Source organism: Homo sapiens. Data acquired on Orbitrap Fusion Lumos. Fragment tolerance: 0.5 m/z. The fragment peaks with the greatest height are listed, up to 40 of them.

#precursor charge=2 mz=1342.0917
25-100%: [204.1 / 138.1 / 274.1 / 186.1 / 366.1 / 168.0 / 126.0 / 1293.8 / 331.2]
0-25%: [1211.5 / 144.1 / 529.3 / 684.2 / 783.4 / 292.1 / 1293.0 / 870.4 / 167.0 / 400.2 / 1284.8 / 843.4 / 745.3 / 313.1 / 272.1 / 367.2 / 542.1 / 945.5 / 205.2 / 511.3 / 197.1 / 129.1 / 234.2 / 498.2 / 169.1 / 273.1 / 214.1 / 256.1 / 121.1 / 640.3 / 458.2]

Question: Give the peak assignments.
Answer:
| m/z | ion |
|---|---|
| 234.2 | y2 +SK |
| 331.2 | y3 +P |
| 498.2 | y4 +S[+79.9663] |
| 843.4 | y7 +SEE |
| 1284.8 | y22 2+ |
| 272.1 | b2 +DR |
| 458.2 | b3 +W |
| 684.2 | b5 +PE |
| 783.4 | b6 +V |
| 870.4 | b7 +S |
| 1211.5 | b10 +PED |
| 129.1 | y1-H2O |
| 313.1 | y3-H2O |
| 400.2 | y4-H3PO4 |
| 529.3 | y5-H3PO4 |
| 745.3 | y7-H3PO4 |
| 945.5 | y9-H3PO4 |
| 1293.0 | precursor-H3PO4 2+ |

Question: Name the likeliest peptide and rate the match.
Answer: DRWPEVSPEDTQSLSLSEES[+79.9663]PSK (confidence 98%)

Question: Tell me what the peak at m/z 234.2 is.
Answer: m/z 234.2 is y2: the last 2 residues (SK), charge 1+.

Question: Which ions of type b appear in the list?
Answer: b2, b3, b5, b6, b7 and b10.